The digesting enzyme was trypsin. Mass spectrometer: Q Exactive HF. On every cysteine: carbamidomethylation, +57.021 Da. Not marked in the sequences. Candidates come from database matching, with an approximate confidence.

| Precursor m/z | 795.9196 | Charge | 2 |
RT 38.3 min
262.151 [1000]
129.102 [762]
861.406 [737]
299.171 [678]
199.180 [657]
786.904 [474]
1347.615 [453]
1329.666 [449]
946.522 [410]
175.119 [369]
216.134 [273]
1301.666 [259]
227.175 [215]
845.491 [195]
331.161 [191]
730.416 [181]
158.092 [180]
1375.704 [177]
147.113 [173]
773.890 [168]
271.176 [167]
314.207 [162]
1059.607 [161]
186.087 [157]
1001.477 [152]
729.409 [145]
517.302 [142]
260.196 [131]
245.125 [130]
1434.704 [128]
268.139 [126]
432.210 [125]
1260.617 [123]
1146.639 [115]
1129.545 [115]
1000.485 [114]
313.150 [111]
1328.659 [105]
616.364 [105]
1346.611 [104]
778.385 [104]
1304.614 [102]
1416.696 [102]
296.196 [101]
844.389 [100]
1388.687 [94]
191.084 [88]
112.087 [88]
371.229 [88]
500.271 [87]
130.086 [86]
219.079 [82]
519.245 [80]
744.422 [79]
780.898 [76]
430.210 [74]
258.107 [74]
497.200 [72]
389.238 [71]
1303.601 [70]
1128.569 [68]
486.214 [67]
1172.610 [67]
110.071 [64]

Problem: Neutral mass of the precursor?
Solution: Take the m/z, subtract 1.00728, multiply what remains by 2, and you get 1589.825 Da.

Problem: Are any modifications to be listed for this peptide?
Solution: Modifications to report: none.

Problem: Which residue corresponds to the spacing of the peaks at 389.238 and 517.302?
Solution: The two peaks differ by 128.064; this matches glutamine (Q), residue mass 128.059.

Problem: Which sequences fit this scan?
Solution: SKDNSITTQVQELK (confident, 99%)

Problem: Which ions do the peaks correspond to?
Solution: y1-H2O+ = 129.102, y1-NH3+ = 130.086, y1+ = 147.113, b2+ = 216.134, y2+ = 260.196, b3-H2O+ = 313.150, b3+ = 331.161, y3-H2O+ = 371.229, y3+ = 389.238, y4-NH3+ = 500.271, y4+ = 517.302, y5+ = 616.364, y6+ = 744.422, prec-H2O++ = 786.904, y8+ = 946.522, y9+ = 1059.607, y10+ = 1146.639, y12+ = 1375.704

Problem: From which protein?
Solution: Fibrinogen C-terminal domain-containing protein (DPMN_177885, A0A9D4EDV8), residues 15 to 28 (other genes whose proteins hold it: 2).